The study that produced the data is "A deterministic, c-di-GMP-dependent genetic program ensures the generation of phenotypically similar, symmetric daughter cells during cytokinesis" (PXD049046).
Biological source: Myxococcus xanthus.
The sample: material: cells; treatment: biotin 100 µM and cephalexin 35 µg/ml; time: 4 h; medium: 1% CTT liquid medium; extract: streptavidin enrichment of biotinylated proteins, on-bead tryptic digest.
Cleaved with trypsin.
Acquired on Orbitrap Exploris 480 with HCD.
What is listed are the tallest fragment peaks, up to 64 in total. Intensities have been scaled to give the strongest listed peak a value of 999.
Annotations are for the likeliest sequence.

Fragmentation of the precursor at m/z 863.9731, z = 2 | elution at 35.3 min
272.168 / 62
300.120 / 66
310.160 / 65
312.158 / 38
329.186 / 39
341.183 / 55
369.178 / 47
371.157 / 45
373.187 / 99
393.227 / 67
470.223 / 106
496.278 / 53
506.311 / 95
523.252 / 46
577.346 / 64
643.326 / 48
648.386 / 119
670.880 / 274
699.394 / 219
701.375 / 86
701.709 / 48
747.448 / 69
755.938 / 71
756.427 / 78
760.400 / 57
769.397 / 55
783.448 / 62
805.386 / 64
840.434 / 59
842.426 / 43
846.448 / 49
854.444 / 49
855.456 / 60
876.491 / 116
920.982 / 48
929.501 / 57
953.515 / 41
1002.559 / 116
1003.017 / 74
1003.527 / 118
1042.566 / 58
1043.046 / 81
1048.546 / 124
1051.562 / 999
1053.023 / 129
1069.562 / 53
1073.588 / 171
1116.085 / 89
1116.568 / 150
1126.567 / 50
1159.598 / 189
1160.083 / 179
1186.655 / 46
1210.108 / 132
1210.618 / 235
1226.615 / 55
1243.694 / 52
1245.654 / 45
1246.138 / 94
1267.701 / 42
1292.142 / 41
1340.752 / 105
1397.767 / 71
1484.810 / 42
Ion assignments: 393.23 is y(3), 506.31 is y(4), 577.35 is y(5), 648.39 is y(6), 1002.56 is y(7), 1073.59 is y(8), 1186.66 is y(9), 1243.69 is y(10), 1340.75 is y(11), 670.88 is y(11)++, 1397.77 is y(12), 699.39 is y(12)++, 755.94 is y(13)++, 312.16 is b(3)-H2O, 369.18 is b(4)-H2O, 523.25 is b(6)-H2O, 855.46 is prec-NH3++
Peptide call: ESIGPGLAK[Biotin]AALFAR, probability 0.90
Molecular formula: C78H127N21O21S
Calculated mass: 1725.9236 Da
Precursor mass error: +4.7 ppm
Backbone bonds with an ion: 11 of 14
Measured neutral mass: 1725.932 Da
Order taken from the database: E1-S2, F13-R15